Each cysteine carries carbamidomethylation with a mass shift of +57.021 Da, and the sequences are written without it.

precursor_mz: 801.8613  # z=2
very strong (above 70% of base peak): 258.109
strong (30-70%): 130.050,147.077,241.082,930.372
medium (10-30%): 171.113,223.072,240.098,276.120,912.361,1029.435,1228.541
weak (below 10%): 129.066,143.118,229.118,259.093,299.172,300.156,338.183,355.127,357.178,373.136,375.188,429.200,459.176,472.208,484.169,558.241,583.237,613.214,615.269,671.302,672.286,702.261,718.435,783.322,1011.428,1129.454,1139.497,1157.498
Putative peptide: VAEEEGGEEVQAVEQ (0.99)
Chemical formula: C65H103N17O30
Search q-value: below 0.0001
Protein's organism: Gibberella zeae
Order not shown by the fragments: V1-A2
Ions assigned: 129.066 -> y1-H2O | 130.050 -> y1-NH3 | 143.118 -> a2 | 147.077 -> y1 | 171.113 -> b2 | 229.118 -> int(EV) | 258.109 -> y2-H2O | 259.093 -> y2-NH3 | 276.120 -> y2 | 299.172 -> int(VQA) | 300.156 -> b3 | 357.178 -> y3-H2O | 373.136 -> int(EEGG) | 375.188 -> y3 | 429.200 -> b4 | 459.176 -> int(AEEE) | 558.241 -> b5 | 615.269 -> b6 | 672.286 -> b7 | 783.322 -> b8-H2O | 912.361 -> b9-H2O | 930.372 -> b9 | 1011.428 -> b10-H2O | 1029.435 -> b10 | 1139.497 -> b11-H2O | 1157.498 -> b11 | 1228.541 -> b12

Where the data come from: Organism: Fusarium graminearum. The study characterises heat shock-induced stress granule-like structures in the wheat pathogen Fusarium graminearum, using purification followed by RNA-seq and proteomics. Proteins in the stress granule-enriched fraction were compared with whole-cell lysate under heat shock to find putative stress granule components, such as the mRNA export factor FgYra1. The protease used was trypsin. The peptides were measured on Q Exactive.